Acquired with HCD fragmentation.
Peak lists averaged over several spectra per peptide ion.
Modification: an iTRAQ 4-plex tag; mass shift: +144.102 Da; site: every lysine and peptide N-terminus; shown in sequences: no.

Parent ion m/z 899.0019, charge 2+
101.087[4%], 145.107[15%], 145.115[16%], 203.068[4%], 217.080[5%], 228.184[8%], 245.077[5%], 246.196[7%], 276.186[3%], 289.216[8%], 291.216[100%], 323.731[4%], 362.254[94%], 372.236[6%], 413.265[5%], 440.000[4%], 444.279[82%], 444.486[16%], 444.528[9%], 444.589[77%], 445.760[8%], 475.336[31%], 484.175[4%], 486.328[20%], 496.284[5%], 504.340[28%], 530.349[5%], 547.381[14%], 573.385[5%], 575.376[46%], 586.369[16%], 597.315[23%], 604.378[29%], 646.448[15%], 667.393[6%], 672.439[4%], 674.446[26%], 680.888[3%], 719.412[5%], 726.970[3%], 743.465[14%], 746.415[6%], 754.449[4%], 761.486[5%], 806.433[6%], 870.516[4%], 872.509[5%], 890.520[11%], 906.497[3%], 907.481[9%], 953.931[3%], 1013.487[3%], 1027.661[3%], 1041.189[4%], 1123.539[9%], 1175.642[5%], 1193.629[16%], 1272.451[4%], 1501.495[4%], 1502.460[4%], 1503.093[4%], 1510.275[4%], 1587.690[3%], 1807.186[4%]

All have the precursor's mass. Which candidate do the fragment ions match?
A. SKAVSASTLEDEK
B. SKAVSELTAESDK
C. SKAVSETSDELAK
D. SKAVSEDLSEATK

Candidate C: SKAVSETSDELAK. Per candidate, the matched b and y ions number 6 for A, 10 for B, 17 for C and 9 for D.

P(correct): 99%
Annotated peaks:
145.107: intact tag
203.068: int(SD)
217.080: int(SE)
245.077: int(DE)
291.216: y1
362.254: y2
445.760: b6^2+
475.336: y3
486.328: b2-H2O
496.284: b7^2+
504.340: b2
530.349: int(KAVS)
547.381: a3
575.376: b3
586.369: y4-H2O
597.315: b9^2+
604.378: y4
646.448: a4
674.446: b4
719.412: y5
743.465: b5-H2O
761.486: b5
806.433: y6
872.509: b6-H2O
890.520: b6
907.481: y7
1123.539: y9
1175.642: b9-H2O
1193.629: b9